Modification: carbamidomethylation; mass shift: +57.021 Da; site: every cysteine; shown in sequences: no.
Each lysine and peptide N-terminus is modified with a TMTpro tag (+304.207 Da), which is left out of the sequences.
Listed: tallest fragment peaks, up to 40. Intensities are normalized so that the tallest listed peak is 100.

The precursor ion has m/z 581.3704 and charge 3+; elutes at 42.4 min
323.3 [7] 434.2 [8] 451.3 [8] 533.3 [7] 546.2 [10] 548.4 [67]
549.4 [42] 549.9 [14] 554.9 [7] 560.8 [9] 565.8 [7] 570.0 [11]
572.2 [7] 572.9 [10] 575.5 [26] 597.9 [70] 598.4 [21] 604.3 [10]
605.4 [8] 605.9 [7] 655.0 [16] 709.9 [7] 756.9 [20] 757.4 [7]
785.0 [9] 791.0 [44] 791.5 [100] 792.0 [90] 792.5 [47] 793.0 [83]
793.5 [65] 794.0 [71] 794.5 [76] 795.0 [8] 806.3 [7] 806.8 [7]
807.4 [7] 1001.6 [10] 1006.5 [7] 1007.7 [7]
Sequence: EVASAKPK
Confidence: confident
Monoisotopic mass: 1741.0920 Da
Error: -1.5 ppm
Matched intensity: 23%
Cleavages seen: 5 of 7
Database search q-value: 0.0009
Protein: Deoxynucleoside triphosphate triphosphohydrolase SAMHD1 (SAMHD1, Q9Y3Z3)
Position in protein: 479-486
Species: Homo sapiens
Neutral mass: 1741.089 Da
Peaks accounted for: 434.2 is b1; 451.3 is y1; 533.3 is b2; 548.4 is y2; 560.8 is y5-18^2+; 570.0 is y5^2+; 575.5 is parent-18^3+; 597.9 is b6^2+; 604.3 is b3; 605.9 is y6^2+; 655.0 is y7^2+

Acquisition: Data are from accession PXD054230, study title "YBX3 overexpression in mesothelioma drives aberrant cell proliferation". The material is from Homo sapiens. Proteolytic enzyme: trypsin. Instrument: Orbitrap Fusion Lumos (fragmentation by CID). Expect fragment mass errors of up to 0.5 m/z.